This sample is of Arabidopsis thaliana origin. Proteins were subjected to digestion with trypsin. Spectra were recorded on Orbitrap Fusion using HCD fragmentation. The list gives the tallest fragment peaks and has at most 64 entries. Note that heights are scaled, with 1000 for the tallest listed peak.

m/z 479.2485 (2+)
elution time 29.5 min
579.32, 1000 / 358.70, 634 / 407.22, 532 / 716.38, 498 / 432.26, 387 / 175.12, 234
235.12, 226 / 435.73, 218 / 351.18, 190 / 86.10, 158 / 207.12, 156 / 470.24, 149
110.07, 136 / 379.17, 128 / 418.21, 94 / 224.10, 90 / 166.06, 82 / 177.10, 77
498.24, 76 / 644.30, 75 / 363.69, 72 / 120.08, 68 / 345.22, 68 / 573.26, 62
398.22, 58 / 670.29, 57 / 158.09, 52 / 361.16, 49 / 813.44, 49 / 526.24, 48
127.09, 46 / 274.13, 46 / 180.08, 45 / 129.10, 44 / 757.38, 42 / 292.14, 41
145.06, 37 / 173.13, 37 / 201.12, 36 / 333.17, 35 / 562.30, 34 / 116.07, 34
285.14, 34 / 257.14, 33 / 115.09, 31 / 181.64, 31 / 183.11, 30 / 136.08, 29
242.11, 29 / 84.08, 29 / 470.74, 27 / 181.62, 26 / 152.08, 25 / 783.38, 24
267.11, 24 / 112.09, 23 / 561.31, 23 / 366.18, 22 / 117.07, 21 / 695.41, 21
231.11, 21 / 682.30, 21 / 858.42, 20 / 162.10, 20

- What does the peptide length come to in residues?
  Length: 9 residues.

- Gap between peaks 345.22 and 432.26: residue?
  A difference of 87.04 is observed; it matches serine (S), residue mass 87.03.

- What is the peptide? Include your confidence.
  SGPHFSGLR
Match probability: 99%

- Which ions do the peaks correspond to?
  y5 (579.32) | y6++ (358.70) | y7++ (407.22) | y6 (716.38) | y4 (432.26) | y1 (175.12) | int. PH (235.12) | y8++ (435.73) | a4 (351.18) | imm L/I (86.10) | int. PH-CO (207.12) | parent-H2O++ (470.24) | imm H (110.07) | b4 (379.17) | b3-H2O (224.10) | a5 (498.24) | imm F (120.08) | y3 (345.22) | y7-H2O++ (398.22) | b7 (670.29) | y1-NH3 (158.09) | b4-H2O (361.16) | y7 (813.44) | b5 (526.24) | int. GPH (292.14) | b2 (145.06) | y5-NH3 (562.30) | int. HF (285.14) | int. HF-CO (257.14) | b3 (242.11) | parent-NH3++ (470.74) | b8 (783.38) | imm R-NH3 (112.09) | y5-H2O (561.31) | a2 (117.07)

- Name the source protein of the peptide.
  Uridine/cytidine kinase UKL1, chloroplastic (UKL1, Q9FKS0), residues 16 to 24; it is shared, with other genes numbering 2.

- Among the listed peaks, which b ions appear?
  b2, b3, b4, b5, b7 and b8.

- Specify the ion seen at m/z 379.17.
  mz=379.17; ion=b4; description=the first 4 residues (SGPH), charge 1+